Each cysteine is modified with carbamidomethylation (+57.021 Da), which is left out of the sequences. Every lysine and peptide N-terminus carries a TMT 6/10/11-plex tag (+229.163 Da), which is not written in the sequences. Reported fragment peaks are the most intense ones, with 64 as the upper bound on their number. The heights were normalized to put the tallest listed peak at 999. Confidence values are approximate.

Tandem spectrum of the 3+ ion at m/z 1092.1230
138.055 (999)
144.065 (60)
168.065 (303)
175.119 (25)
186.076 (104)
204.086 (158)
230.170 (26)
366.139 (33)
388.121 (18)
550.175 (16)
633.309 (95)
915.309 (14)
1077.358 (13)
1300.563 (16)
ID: unidentified

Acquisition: Species: Homo sapiens. Sample details: run type: fraction series; material: corneal stroma tissue (surgical lenticule); clinical group: myopia; tmt channels: low myopia (3 pools) and high myopia (3 pools); fraction: fraction 8. The sample was digested using trypsin. The instrument in this experiment was Q Exactive; ions were fragmented by HCD.